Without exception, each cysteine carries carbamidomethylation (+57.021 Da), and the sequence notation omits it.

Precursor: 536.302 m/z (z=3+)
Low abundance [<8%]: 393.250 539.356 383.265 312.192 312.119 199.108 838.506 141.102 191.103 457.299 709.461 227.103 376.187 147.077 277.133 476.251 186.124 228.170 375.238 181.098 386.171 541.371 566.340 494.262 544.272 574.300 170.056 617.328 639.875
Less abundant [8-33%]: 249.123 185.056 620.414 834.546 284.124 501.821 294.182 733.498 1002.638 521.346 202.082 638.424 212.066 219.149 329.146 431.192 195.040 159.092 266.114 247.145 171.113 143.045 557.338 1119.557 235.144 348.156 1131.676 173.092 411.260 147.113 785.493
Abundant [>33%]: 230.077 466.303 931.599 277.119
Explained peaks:
  147.113 y1 +K
  294.182 y2 +F
  393.250 y3 +V
  521.346 y4 +K
  620.414 y5 +V
  733.498 y6 +L
  834.546 y7 +T
  931.599 y8 +P
  466.303 y8++
  1002.638 y9 +A
  501.821 y9++
  1131.676 y10 +E
  566.340 y10++
  639.875 y11++ +F
  230.077 b2 +DN
  329.146 b3 +V
  375.238 y3-H2O
  457.299 y8-H2O++
  557.338 y10-H2O++
  212.066 b2-H2O
  312.119 b3-NH3
  202.082 a2
  171.113 int PT-CO
  181.098 int PT-H2O
  199.108 int PT
  219.149 int VF-CO
  228.170 int VK
  247.145 int VF
  249.123 int FE-CO
  277.119 int FE
  312.192 int PTL
  348.156 int FEA
  376.187 int VFE
  411.260 int PTLV
  539.356 int PTLVK
  638.424 int PTLVKV
Proposed peptides:
#1 DNVFEAPTLVKVFK (confidence 0.99)
Intensity explained: 75%
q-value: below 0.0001
Measured neutral mass: 1605.884 Da

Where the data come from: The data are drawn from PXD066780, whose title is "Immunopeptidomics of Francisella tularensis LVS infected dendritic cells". Prep note: protease digestion skipped. Note that the instrument was Q Exactive.